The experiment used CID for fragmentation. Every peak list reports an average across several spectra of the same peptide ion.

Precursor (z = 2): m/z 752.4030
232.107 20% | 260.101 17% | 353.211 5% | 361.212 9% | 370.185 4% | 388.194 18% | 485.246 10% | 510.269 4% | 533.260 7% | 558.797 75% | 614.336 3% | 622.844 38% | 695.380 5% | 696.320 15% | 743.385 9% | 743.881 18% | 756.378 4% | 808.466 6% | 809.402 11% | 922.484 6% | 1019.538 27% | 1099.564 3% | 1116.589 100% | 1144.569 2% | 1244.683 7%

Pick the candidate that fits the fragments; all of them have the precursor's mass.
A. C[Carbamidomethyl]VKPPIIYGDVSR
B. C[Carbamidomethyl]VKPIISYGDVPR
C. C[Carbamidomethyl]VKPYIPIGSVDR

A, namely C[Carbamidomethyl]VKPPIIYGDVSR.

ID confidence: 99%
Fragment ions:
361.212  y3
533.260  y5
696.320  y6
809.402  y7
922.484  y8
1019.538  y9
510.269  y9++
1116.589  y10
558.797  y10++
1244.683  y11
622.844  y11++
260.101  b2
388.194  b3
485.246  b4
695.380  b6
808.466  b7
1099.564  y10-NH3
614.336  y11-NH3++
370.185  b3-H2O
232.107  a2
743.385  parent-H2O++
743.881  parent-NH3++